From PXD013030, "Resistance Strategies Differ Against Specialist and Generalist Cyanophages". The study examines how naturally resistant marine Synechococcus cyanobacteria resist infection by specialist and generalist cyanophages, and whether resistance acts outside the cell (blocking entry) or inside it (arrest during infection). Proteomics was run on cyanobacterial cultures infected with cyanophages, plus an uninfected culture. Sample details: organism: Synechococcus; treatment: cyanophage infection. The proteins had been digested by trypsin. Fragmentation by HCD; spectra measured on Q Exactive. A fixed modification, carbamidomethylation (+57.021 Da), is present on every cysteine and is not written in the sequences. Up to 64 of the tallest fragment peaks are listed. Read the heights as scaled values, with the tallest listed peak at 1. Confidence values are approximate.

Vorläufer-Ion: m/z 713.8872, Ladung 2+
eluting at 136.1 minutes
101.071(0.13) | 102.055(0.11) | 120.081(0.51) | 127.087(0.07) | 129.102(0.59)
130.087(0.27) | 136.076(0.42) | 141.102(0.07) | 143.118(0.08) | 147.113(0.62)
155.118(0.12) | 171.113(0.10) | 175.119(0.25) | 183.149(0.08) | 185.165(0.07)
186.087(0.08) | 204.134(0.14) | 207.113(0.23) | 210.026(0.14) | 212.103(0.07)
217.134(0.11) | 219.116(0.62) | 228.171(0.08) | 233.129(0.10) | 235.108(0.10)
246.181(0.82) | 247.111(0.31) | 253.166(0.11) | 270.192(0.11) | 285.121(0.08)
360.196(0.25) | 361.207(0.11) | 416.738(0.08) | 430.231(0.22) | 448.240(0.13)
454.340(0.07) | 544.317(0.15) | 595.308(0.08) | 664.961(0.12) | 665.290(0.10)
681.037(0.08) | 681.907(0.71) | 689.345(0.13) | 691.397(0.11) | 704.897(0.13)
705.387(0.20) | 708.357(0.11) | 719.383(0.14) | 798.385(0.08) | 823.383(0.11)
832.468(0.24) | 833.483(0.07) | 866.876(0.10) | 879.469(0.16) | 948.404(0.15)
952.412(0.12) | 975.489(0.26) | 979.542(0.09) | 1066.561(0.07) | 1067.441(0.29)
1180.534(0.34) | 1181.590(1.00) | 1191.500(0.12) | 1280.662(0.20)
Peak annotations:
  147.113 y(1) +K
  246.181 y(2) +V
  361.207 y(3) +D
  448.240 y(4) +S
  595.308 y(5) +F
  270.192 b(2) +RL
  719.383 b(6)
  360.196 b(6)^2
  832.468 b(7) +L
  416.738 b(7)^2
  979.542 b(8) +F
  1066.561 b(9) +S
  1181.590 b(10) +D
  1280.662 b(11) +V
  129.102 y(1)-H2O
  130.087 y(1)-NH3
  228.171 y(2)-H2O
  430.231 y(4)-H2O
  253.166 b(2)-NH3
  207.113 int. FS-CO
  235.108 int. FS
  101.071 imm. Q
  120.081 imm. F
  136.076 imm. Y
Peptide candidates:
- RLYGTQLFSDVK - confident
Modifications: none; Formula: C65H103N17O19; Monoisotopic mass: 1425.7616 Da; Bond coverage: 7 of 11; Observed mass: 1425.760 Da; Order not fixed by the main ion series: R1-L2, Y3-Q6